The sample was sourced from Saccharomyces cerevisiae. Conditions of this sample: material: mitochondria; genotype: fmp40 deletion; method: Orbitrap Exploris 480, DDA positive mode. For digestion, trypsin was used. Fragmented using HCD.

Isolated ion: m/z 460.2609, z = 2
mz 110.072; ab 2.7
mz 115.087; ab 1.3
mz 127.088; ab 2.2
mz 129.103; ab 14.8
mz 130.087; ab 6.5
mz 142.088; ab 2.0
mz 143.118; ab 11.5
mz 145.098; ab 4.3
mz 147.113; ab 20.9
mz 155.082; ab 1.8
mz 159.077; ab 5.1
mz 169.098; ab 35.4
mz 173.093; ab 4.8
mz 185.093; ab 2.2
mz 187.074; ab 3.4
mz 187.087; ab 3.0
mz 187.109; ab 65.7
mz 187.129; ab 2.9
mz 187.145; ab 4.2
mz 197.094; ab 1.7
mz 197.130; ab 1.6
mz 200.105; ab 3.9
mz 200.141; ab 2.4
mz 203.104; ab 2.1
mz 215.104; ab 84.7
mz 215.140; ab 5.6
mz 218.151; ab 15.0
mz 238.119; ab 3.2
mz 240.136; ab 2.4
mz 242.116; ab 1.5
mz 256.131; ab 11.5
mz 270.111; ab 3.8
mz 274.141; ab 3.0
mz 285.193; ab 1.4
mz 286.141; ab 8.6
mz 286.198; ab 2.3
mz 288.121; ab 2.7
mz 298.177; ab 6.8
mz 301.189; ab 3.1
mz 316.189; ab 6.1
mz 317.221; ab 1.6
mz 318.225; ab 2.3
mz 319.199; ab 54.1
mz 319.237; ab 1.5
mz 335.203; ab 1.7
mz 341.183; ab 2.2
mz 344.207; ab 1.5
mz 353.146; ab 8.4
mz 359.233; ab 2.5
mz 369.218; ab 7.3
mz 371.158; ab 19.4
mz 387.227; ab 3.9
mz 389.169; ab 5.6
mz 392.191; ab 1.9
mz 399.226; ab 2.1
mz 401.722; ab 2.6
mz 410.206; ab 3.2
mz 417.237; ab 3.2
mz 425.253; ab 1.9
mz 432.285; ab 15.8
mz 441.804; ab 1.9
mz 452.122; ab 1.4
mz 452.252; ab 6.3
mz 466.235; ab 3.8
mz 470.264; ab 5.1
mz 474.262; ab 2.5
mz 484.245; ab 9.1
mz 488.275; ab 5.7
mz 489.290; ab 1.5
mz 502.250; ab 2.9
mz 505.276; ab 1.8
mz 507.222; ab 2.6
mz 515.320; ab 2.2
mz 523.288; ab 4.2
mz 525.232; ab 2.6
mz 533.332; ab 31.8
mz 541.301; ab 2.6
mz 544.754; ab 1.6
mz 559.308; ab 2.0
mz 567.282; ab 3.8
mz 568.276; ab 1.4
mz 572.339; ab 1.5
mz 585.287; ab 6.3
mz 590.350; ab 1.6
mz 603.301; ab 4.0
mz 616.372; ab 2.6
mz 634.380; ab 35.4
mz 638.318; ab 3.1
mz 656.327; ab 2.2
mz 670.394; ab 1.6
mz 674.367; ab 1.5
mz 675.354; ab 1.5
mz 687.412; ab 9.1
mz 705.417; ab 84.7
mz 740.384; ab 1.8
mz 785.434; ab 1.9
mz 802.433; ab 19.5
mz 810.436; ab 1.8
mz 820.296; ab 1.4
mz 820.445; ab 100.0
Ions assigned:
mz,ion
129.103,y1-H2O
130.087,y1-NH3
145.098,internal AT-CO
147.113,y1
155.082,internal AT-H2O
159.077,internal DA-CO
173.093,internal AT
185.093,internal TT-H2O
187.074,internal DA
187.109,a2
187.145,internal TI-CO
197.094,b2-H2O
197.130,internal TI-H2O
200.141,y2-H2O
203.104,internal TT
215.104,b2
215.140,internal TI
218.151,y2
256.131,internal ATT-H2O
270.111,internal DAT-H2O
274.141,internal ATT
286.141,b3
288.121,internal DAT
298.177,internal TTI-H2O
301.189,y3-H2O
316.189,internal TTI
319.199,y3
344.207,y7-H2O 2+
387.227,internal ATTI
389.169,internal DATT
401.722,y8-H2O 2+
417.237,internal TTIT
432.285,y4
515.320,y5-H2O
533.332,y5
616.372,y6-H2O
634.380,y6
687.412,y7-H2O
705.417,y7
802.433,y8-H2O
820.445,y8
Top candidate: VDATTITAK (very high, 99%)
Modifications: none
Chemical formula: C39H70N10O15
Theoretical neutral mass: 918.5022 Da
Bond coverage: 8 of 8
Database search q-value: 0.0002
Source protein: External NADH-ubiquinone oxidoreductase 1, mitochondrial (NDE1, P40215)
Location: 355-363